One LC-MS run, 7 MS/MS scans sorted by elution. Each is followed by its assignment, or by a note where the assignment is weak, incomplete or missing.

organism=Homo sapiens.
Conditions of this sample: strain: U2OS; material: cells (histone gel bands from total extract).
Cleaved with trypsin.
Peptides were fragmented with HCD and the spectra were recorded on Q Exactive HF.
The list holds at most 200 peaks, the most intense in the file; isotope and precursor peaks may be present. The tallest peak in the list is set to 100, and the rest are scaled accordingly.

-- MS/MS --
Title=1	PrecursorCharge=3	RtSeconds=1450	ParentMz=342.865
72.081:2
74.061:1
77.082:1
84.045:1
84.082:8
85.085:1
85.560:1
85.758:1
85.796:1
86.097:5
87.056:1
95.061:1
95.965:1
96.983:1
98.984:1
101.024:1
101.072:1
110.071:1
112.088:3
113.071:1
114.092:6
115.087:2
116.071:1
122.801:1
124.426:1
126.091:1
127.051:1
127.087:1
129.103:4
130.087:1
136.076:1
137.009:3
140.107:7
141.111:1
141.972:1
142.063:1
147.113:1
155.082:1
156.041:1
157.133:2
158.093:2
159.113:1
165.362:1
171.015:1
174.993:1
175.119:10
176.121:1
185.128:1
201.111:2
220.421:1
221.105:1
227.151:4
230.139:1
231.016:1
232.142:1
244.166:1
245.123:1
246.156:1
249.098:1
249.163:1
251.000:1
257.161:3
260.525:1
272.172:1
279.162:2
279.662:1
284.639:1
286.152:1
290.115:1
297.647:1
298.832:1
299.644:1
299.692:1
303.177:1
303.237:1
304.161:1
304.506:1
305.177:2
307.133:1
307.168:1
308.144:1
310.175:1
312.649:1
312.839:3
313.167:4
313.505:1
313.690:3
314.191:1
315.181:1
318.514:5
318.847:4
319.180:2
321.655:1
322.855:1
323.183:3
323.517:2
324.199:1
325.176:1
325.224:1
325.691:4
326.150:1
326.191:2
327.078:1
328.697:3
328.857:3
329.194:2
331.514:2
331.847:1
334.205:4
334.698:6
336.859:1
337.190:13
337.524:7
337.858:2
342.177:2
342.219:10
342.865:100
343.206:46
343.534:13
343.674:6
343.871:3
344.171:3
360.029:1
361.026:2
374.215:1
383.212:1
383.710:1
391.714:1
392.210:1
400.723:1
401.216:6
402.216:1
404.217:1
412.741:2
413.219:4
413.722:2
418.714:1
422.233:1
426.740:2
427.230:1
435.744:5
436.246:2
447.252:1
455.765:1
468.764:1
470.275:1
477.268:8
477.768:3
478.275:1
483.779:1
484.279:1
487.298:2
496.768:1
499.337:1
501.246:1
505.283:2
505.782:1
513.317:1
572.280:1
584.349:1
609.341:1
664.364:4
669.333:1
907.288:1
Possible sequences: {"K(+56.03)RERPER": "70%", "(+56.03)-KRERPER": "20%"}
Protein: Protein RCC2 (RCC2, Q9P258) | Residues: 35-41
Peak identities for the first candidate:
| m/z | ion |
|---|---|
| 175.119 | y1 +R |
| 304.161 | y2 +E |
| 401.216 | y3 +P |
| 201.111 | y3^2+ |
| 279.162 | y4^2+ +R |
| 470.275 | b3 +K(+56.03)RE |
| 313.690 | b4^2+ +R |
| 426.740 | b6^2+ +PE |
| 158.093 | y1-NH3 |
| 286.152 | y2-H2O |
| 669.333 | y5-NH3 |
| 413.219 | y6-NH3^2+ |
| 324.199 | b2-NH3 |
| 609.341 | b4-NH3 |
| 305.177 | b4-NH3^2+ |
| 157.133 | a1 |
| 336.859 | precursor-H2O^3+ |
| 337.190 | precursor-NH3^3+ |
| 342.865 | precursor^3+ |
| 84.045 | imm(E-H2O) |
| 112.088 | imm(R-NH3) |
| 176.121 | y1 isotope |
| 279.662 | y4^2+ isotope |
| 314.191 | b4^2+ isotope |
| 337.524 | precursor-NH3^3+ isotope |
| 337.858 | precursor-NH3^3+ 2nd isotope |
| 402.216 | y3 isotope |
| 413.722 | y6-NH3^2+ isotope |

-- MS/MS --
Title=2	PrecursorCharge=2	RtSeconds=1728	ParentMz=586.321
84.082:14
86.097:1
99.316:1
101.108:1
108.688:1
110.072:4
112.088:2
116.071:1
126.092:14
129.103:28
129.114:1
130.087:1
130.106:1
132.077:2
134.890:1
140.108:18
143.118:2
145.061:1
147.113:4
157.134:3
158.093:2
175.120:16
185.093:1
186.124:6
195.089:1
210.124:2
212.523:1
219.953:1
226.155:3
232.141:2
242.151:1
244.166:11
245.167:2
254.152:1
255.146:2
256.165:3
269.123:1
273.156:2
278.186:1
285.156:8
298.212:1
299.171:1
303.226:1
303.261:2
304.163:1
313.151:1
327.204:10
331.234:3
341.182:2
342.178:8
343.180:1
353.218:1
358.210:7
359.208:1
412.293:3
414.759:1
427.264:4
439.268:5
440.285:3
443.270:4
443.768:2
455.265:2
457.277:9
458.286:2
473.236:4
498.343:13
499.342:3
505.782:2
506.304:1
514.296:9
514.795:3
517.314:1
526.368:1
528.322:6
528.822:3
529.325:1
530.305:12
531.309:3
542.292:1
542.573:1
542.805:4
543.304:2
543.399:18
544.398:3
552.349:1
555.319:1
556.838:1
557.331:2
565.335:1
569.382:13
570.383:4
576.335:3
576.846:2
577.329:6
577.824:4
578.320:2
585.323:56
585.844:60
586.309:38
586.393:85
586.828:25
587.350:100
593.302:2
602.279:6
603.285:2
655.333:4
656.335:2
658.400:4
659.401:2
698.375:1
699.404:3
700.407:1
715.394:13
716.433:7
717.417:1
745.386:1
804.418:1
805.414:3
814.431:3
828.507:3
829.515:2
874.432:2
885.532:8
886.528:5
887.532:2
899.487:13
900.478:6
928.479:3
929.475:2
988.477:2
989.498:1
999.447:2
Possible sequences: {"SGKK(+56.03)LEDNPK": "90%"}
Intensity explained: 19% | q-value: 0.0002 | Protein: Elongation factor 1-alpha 2 (EEF1A2, Q05639) | Residues: 383-392
Peak identities:
| m/z | ion |
|---|---|
| 147.113 | y1 +K |
| 244.166 | y2 +P |
| 358.210 | y3 +N |
| 473.236 | y4 +D |
| 602.279 | y5 +E |
| 899.487 | y7 +K(+56.03)L |
| 514.296 | y8^2+ +K |
| 542.805 | y9^2+ +G |
| 145.061 | b2 +SG |
| 273.156 | b3 +K |
| 457.277 | b4 +K(+56.03) |
| 699.404 | b6 +LE |
| 814.431 | b7 +D |
| 928.479 | b8 +N |
| 129.103 | y1-H2O |
| 130.087 | y1-NH3 |
| 226.155 | y2-H2O |
| 341.182 | y3-NH3 |
| 505.782 | y8-NH3^2+ |
| 255.146 | b3-H2O |
| 439.268 | b4-H2O |
| 552.349 | b5-H2O |
| 900.478 | a8 |
| 84.082 | imm(K-NH3) |
| 86.097 | imm(L/I) |
| 101.108 | imm(K) |
| 130.106 | y1-H2O isotope |
| 245.167 | y2 isotope |
| 514.795 | y8^2+ isotope |
| 543.304 | y9^2+ isotope |
| 603.285 | y5 isotope |
| 700.407 | b6 isotope |
| 929.475 | b8 isotope |

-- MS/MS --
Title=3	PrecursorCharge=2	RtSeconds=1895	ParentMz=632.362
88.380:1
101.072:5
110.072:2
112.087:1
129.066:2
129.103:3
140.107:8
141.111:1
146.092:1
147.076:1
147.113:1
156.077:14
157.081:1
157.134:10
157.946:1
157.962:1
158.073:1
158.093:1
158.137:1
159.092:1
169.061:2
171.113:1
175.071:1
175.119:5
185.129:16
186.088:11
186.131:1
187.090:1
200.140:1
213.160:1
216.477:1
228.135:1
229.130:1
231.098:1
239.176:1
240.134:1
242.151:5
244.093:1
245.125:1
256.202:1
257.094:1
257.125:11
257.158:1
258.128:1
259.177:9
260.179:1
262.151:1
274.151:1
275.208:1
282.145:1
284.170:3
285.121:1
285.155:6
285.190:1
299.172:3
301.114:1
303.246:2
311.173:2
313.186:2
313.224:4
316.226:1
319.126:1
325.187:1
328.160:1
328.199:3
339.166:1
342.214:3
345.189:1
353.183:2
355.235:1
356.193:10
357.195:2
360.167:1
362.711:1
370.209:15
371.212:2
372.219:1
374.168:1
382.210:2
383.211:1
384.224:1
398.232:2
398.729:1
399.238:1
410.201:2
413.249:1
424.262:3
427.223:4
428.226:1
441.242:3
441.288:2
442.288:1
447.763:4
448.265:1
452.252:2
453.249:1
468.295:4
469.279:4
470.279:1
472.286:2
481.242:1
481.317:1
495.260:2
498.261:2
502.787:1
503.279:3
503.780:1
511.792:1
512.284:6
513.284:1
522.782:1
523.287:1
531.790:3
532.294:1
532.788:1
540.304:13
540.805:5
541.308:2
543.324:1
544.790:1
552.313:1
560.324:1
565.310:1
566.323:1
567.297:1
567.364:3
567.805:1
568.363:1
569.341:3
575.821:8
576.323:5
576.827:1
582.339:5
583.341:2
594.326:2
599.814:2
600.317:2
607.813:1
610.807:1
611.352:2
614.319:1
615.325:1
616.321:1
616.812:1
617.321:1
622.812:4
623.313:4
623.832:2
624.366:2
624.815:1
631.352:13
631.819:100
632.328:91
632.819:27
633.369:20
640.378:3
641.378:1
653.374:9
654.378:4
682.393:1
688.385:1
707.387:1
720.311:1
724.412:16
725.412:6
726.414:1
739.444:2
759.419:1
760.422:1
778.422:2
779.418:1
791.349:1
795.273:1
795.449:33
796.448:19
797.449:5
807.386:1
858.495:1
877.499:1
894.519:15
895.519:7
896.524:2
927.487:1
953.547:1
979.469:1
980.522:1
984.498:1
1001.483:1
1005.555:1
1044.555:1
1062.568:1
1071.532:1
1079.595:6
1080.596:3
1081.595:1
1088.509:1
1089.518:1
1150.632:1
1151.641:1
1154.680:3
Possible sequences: {"IAGQVAAANK(+56.03)KH": "85%"}
Intensity explained: 45% | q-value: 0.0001 | Protein: Small ribosomal subunit protein eS19 (RPS19, P39019) | Residues: 134-145
Peak identities:
| m/z | ion |
|---|---|
| 156.077 | y1 +H |
| 284.170 | y2 +K |
| 468.295 | y3 +K(+56.03) |
| 582.339 | y4 +N |
| 653.374 | y5 +A |
| 724.412 | y6 +A |
| 362.711 | y6^2+ |
| 795.449 | y7 +A |
| 398.232 | y7^2+ |
| 894.519 | y8 +V |
| 447.763 | y8^2+ |
| 511.792 | y9^2+ +Q |
| 1079.595 | y10 +G |
| 540.304 | y10^2+ |
| 1150.632 | y11 +A |
| 575.821 | y11^2+ |
| 185.129 | b2 +IA |
| 242.151 | b3 +G |
| 370.209 | b4 +Q |
| 469.279 | b5 +V |
| 611.352 | b7 +AA |
| 682.393 | b8 +A |
| 565.310 | y4-NH3 |
| 707.387 | y6-NH3 |
| 877.499 | y8-NH3 |
| 1005.555 | y9-NH3 |
| 503.279 | y9-NH3^2+ |
| 1062.568 | y10-NH3 |
| 531.790 | y10-NH3^2+ |
| 353.183 | b4-NH3 |
| 452.252 | b5-NH3 |
| 523.287 | b6-NH3 |
| 594.326 | b7-NH3 |
| 778.422 | b9-H2O |
| 157.134 | a2 |
| 342.214 | a4 |
| 129.066 | internal AG |
| 158.093 | internal GQ-CO |
| 171.113 | internal VA |
| 186.088 | internal GQ |
| 200.140 | internal QV-CO |
| 228.135 | internal QV |
| 257.125 | internal AGQ |
| 285.155 | internal GQV |
| 299.172 | internal NK(+56.03) |
| 313.186 | internal VAAA |
| 313.224 | internal K(+56.03)K |
| 328.160 | internal AAAN |
| 356.193 | internal AGQV |
| 101.072 | imm(Q) |
| 110.072 | imm(H) |
| 157.081 | y1 isotope |
| 186.131 | b2 isotope |
| 187.090 | internal GQ isotope |
| 258.128 | internal AGQ isotope |
| 357.195 | internal AGQV isotope |
| 371.212 | b4 isotope |
| 372.219 | b4 2nd isotope |
| 448.265 | y8^2+ isotope |
| 470.279 | b5 isotope |
| 503.780 | y9-NH3^2+ isotope |
| 532.294 | y10-NH3^2+ isotope |
| 540.805 | y10^2+ isotope |
| 541.308 | y10^2+ 2nd isotope |
| 576.323 | y11^2+ isotope |
| 576.827 | y11^2+ 2nd isotope |
| 583.341 | y4 isotope |
| 654.378 | y5 isotope |
| 725.412 | y6 isotope |
| 726.414 | y6 2nd isotope |
| 796.448 | y7 isotope |
| 797.449 | y7 2nd isotope |
| 895.519 | y8 isotope |
| 896.524 | y8 2nd isotope |
| 1080.596 | y10 isotope |
| 1081.595 | y10 2nd isotope |
| 1151.641 | y11 isotope |

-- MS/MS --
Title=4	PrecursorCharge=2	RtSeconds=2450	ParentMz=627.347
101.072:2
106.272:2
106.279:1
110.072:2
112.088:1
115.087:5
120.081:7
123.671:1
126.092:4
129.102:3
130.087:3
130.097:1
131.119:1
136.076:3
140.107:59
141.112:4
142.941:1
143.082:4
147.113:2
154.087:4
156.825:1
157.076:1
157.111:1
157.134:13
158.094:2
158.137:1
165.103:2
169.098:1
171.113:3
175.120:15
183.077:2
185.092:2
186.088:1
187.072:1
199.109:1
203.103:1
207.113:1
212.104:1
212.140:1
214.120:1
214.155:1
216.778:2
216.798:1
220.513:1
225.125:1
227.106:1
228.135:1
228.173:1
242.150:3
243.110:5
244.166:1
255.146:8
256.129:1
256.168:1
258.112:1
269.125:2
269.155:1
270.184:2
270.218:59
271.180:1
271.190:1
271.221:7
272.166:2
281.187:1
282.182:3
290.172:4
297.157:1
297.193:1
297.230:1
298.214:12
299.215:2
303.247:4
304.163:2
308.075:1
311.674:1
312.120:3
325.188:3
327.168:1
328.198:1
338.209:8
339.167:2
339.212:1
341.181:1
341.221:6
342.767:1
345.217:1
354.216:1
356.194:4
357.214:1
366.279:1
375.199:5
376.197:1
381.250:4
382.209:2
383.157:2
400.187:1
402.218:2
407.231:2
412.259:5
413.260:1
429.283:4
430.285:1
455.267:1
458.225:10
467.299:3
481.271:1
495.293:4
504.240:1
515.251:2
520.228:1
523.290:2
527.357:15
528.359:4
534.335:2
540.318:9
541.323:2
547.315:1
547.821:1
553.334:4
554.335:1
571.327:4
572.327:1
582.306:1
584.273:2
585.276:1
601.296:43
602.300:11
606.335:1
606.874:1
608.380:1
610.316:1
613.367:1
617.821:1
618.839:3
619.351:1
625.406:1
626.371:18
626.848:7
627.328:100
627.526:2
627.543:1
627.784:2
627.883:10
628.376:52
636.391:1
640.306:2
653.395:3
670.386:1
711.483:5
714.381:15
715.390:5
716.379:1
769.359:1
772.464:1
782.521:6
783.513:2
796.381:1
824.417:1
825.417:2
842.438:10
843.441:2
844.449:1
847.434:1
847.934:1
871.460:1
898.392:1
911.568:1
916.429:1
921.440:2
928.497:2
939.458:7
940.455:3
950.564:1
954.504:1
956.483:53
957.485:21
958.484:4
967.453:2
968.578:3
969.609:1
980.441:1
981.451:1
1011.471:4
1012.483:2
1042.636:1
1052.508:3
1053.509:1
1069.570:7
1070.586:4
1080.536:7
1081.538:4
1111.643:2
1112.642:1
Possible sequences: {"K(+56.03)INQLPEAER": "90%"}
Intensity explained: 39% | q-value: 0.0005 | Protein: Transmembrane protein 126A (TMEM126A, Q9H061) | Residues: 20-29
Peak identities:
| m/z | ion |
|---|---|
| 175.120 | y1 +R |
| 304.163 | y2 +E |
| 375.199 | y3 +A |
| 504.240 | y4 +E |
| 601.296 | y5 +P |
| 714.381 | y6 +L |
| 842.438 | y7 +Q |
| 956.483 | y8 +N |
| 1069.570 | y9 +I |
| 298.214 | b2 +K(+56.03)I |
| 412.259 | b3 +N |
| 540.318 | b4 +Q |
| 653.395 | b5 +L |
| 157.111 | y1-H2O |
| 158.094 | y1-NH3 |
| 584.273 | y5-NH3 |
| 825.417 | y7-NH3 |
| 939.458 | y8-NH3 |
| 281.187 | b2-NH3 |
| 523.290 | b4-NH3 |
| 157.134 | a1 |
| 270.218 | a2 |
| 625.406 | a5 |
| 618.839 | precursor-NH3^2+ |
| 214.155 | internal QL-CO |
| 228.135 | internal IN |
| 242.150 | internal QL |
| 243.110 | internal NQ |
| 356.194 | internal INQ |
| 101.072 | imm(Q) |
| 112.088 | imm(R-NH3) |
| 158.137 | a1 isotope |
| 271.221 | a2 isotope |
| 299.215 | b2 isotope |
| 413.260 | b3 isotope |
| 541.323 | b4 isotope |
| 585.276 | y5-NH3 isotope |
| 602.300 | y5 isotope |
| 715.390 | y6 isotope |
| 843.441 | y7 isotope |
| 844.449 | y7 2nd isotope |
| 940.455 | y8-NH3 isotope |
| 957.485 | y8 isotope |
| 958.484 | y8 2nd isotope |

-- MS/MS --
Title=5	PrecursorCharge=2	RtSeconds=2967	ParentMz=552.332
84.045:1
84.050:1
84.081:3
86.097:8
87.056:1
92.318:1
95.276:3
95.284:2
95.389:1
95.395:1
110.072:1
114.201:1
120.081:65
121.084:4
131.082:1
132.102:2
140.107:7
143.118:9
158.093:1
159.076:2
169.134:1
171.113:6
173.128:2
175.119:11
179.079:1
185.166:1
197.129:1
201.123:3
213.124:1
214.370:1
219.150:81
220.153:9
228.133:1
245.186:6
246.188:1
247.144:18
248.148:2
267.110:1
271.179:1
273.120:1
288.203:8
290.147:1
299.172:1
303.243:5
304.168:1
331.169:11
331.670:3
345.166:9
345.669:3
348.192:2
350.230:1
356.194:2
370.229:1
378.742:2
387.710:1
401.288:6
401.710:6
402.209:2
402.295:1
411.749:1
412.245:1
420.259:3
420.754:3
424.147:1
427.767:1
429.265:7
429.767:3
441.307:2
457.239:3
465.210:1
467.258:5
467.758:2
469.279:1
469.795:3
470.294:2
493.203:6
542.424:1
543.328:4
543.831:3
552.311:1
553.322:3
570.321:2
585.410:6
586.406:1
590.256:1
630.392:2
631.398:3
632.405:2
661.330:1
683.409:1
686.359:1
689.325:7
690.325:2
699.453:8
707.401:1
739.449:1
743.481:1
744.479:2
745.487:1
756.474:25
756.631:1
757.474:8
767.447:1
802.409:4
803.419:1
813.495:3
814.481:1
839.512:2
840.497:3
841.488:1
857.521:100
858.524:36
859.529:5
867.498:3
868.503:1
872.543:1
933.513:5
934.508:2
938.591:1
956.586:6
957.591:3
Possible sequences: {"FVTGNK(+56.03)ILR": "90%"}
Intensity explained: 73% | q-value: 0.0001 | Protein: Small ribosomal subunit protein uS15 (RPS13, P62277) | Residues: 65-73
Peak identities:
| m/z | ion |
|---|---|
| 175.119 | y1 +R |
| 288.203 | y2 +L |
| 401.288 | y3 +I |
| 585.410 | y4 +K(+56.03) |
| 699.453 | y5 +N |
| 350.230 | y5^2+ |
| 756.474 | y6 +G |
| 378.742 | y6^2+ |
| 857.521 | y7 +T |
| 429.265 | y7^2+ |
| 956.586 | y8 +V |
| 247.144 | b2 +FV |
| 348.192 | b3 +T |
| 158.093 | y1-NH3 |
| 271.179 | y2-NH3 |
| 739.449 | y6-NH3 |
| 370.229 | y6-NH3^2+ |
| 839.512 | y7-H2O |
| 840.497 | y7-NH3 |
| 420.259 | y7-H2O^2+ |
| 420.754 | y7-NH3^2+ |
| 469.795 | y8-H2O^2+ |
| 219.150 | a2 |
| 543.328 | precursor-H2O^2+ |
| 131.082 | internal TG-CO |
| 159.076 | internal TG |
| 173.128 | internal VT-CO |
| 201.123 | internal VT |
| 273.120 | internal TGN |
| 299.172 | internal NK(+56.03) |
| 356.194 | internal GNK(+56.03) |
| 457.239 | internal TGNK(+56.03) |
| 469.279 | internal GNK(+56.03)I |
| 86.097 | imm(L/I) |
| 87.056 | imm(N) |
| 120.081 | imm(F) |
| 121.084 | imm(F) isotope |
| 220.153 | a2 isotope |
| 248.148 | b2 isotope |
| 402.295 | y3 isotope |
| 429.767 | y7^2+ isotope |
| 470.294 | y8-H2O^2+ isotope |
| 543.831 | precursor-H2O^2+ isotope |
| 757.474 | y6 isotope |
| 858.524 | y7 isotope |
| 859.529 | y7 2nd isotope |
| 957.591 | y8 isotope |

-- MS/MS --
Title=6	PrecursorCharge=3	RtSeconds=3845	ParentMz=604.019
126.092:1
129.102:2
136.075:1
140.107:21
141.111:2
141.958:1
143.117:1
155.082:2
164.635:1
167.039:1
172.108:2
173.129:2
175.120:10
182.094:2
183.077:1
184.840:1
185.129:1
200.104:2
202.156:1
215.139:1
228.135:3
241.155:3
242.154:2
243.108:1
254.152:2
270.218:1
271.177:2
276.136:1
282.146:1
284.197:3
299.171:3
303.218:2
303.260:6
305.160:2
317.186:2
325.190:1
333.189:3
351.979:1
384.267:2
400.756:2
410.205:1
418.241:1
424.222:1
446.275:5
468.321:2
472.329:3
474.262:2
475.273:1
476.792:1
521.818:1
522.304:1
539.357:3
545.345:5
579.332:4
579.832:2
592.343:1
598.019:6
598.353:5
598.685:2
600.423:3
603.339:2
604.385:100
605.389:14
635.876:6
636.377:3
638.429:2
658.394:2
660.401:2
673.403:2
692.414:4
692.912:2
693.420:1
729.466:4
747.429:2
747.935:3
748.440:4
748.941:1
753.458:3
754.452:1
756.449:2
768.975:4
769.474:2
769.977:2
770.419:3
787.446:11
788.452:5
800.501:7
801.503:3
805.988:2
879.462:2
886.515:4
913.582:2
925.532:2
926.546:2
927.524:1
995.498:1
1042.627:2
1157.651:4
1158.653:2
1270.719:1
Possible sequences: {"QAVQILDELAEKLK(+56.03)R": "65%", "QAVQILDELAEK(+56.03)LKR": "15%"}
Peak identities for the first candidate:
| m/z | ion |
|---|---|
| 175.120 | y1 +R |
| 472.329 | y3 +LK(+56.03) |
| 600.423 | y4 +K |
| 729.466 | y5 +E |
| 800.501 | y6 +A |
| 400.756 | y6^2+ |
| 913.582 | y7 +L |
| 1042.627 | y8 +E |
| 521.818 | y8^2+ |
| 1157.651 | y9 +D |
| 579.332 | y9^2+ |
| 1270.719 | y10 +L |
| 635.876 | y10^2+ |
| 692.414 | y11^2+ +I |
| 756.449 | y12^2+ +Q |
| 805.988 | y13^2+ +V |
| 200.104 | b2 +QA |
| 299.171 | b3 +V |
| 747.429 | y12-H2O^2+ |
| 747.935 | y12-NH3^2+ |
| 182.094 | b2-H2O |
| 183.077 | b2-NH3 |
| 282.146 | b3-NH3 |
| 410.205 | b4-NH3 |
| 522.304 | b5-H2O |
| 879.462 | b8-H2O |
| 172.108 | a2 |
| 271.177 | a3 |
| 598.019 | precursor-H2O^3+ |
| 579.832 | y9^2+ isotope |
| 598.353 | precursor-H2O^3+ isotope |
| 598.685 | precursor-H2O^3+ 2nd isotope |
| 636.377 | y10^2+ isotope |
| 692.912 | y11^2+ isotope |
| 693.420 | y11^2+ 2nd isotope |
| 748.440 | y12-NH3^2+ isotope |
| 748.941 | y12-NH3^2+ 2nd isotope |
| 801.503 | y6 isotope |
| 1158.653 | y9 isotope |

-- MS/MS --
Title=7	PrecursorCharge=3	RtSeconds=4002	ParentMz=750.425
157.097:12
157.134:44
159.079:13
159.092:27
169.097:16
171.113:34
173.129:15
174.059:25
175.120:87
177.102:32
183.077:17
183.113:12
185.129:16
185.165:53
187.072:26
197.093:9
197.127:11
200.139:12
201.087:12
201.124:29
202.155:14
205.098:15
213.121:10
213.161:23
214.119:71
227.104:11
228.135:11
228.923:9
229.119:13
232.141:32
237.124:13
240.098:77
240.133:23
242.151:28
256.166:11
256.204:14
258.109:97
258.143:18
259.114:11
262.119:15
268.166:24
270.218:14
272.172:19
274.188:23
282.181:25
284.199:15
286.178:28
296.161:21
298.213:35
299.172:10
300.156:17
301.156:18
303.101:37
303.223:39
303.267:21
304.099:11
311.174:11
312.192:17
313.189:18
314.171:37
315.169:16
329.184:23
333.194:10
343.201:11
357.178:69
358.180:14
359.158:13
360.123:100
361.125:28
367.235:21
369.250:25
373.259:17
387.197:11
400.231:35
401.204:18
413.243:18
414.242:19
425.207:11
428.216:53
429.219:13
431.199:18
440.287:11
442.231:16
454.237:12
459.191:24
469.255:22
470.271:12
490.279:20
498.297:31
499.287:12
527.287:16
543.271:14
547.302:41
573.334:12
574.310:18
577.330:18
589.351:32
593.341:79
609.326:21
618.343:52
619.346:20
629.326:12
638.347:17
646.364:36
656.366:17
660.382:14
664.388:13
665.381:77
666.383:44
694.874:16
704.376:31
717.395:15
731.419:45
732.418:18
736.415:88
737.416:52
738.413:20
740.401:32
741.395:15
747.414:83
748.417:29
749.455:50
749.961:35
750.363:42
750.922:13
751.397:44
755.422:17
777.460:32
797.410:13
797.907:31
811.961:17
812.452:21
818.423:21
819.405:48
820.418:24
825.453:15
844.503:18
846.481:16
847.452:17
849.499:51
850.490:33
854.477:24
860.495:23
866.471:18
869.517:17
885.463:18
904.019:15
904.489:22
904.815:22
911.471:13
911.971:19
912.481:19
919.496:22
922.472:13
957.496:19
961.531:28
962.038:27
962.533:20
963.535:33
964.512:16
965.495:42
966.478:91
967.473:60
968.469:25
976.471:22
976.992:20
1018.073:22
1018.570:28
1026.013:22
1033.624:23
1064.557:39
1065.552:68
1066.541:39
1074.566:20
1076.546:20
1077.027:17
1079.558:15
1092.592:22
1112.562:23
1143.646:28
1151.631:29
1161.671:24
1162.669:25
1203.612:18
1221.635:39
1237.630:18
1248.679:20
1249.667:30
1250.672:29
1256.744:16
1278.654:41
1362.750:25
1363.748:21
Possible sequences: {"VNLDALTQHLDK(+56.03)ILAFPQR as its M+1 isotope": "40%"}
Peak identities:
| m/z | ion |
|---|---|
| 175.120 | y1 +R |
| 400.231 | y3 +PQ |
| 547.302 | y4 +F |
| 618.343 | y5 +A |
| 731.419 | y6 +L |
| 844.503 | y7 +I |
| 1143.646 | y9 +DK(+56.03) |
| 1256.744 | y10 +L |
| 811.961 | y13^2+ +TQH |
| 904.019 | y15^2+ +AL |
| 961.531 | y16^2+ +D |
| 1018.073 | y17^2+ +L |
| 214.119 | b2 +VN |
| 442.231 | b4 +LD |
| 301.156 | y5-NH3^2+ |
| 414.242 | y7-NH3^2+ |
| 197.093 | b2-NH3 |
| 425.207 | b4-NH3 |
| 609.326 | b6-NH3 |
| 1203.612 | b11-NH3 |
| 619.346 | y5 isotope |
| 732.418 | y6 isotope |
| 962.038 | y16^2+ isotope |
| 962.533 | y16^2+ 2nd isotope |
| 1018.570 | y17^2+ isotope |